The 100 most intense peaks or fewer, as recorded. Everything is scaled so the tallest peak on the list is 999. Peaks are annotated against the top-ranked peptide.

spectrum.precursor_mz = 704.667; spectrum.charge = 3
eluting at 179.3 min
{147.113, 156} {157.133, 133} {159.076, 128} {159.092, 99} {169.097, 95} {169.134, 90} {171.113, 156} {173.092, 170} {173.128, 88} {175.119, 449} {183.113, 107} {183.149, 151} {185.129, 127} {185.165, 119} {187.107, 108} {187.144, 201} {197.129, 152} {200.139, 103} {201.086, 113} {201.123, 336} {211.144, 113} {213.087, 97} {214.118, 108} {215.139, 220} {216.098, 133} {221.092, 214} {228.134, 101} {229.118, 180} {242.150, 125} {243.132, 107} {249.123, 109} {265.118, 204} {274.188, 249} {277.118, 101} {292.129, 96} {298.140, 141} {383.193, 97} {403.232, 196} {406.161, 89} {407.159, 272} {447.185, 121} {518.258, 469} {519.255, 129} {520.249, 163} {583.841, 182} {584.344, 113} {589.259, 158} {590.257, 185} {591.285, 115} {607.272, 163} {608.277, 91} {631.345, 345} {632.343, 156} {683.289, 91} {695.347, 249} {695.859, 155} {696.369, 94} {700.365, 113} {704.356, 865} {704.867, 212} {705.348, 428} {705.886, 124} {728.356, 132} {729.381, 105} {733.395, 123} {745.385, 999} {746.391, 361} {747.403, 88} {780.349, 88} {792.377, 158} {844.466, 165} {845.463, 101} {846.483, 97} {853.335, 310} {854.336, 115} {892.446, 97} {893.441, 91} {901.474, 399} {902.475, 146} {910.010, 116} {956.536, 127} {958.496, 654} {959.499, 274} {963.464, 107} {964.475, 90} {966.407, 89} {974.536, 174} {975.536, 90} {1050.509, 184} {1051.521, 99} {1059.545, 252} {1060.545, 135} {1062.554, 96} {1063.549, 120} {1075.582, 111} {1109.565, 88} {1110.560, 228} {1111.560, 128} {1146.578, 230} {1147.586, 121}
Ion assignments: 745.385 -> y6 | 958.496 -> y9 | 518.258 -> y4 | 175.119 -> y1 | 901.474 -> y8 | 746.391 -> y6+i | 631.345 -> y5 | 853.335 -> b8 | 959.499 -> y9+i | 407.159 -> b4 | 1059.545 -> y10 | 274.188 -> y2 | 1146.578 -> y11 | 221.092 -> b2 | 403.232 -> y3 | 607.272 -> b6 | 589.259 -> b6-18 | 632.343 -> y5+i | 902.475 -> y8+i | 1060.545 -> y10+i | 216.098 -> internal TGG | 728.356 -> y6-17 | 519.255 -> y4+i | 1147.586 -> y11+i | 447.185 -> internal DTVM | 854.336 -> b8+i | 214.118 -> internal GGV | 292.129 -> b3 | 608.277 -> b6+i | 747.403 -> y6+2i
ID: YGADTVMDLSTGGVNLDEVR (firm)
Modifications: none | Chemical formula: C88H142N24O34S | Neutral mass: 2110.979 Da | Residues the ladder does not order: Y1-G2, T5-V6, M7-D8, G13-V14

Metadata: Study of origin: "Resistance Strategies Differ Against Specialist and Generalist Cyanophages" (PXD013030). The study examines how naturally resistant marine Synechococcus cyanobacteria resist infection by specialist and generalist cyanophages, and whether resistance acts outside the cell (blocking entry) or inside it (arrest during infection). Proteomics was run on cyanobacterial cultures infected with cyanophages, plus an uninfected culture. Sample conditions: organism: Synechococcus; treatment: cyanophage infection. The enzyme used for digestion was trypsin. Fragment spectra were generated by HCD and measured on Q Exactive.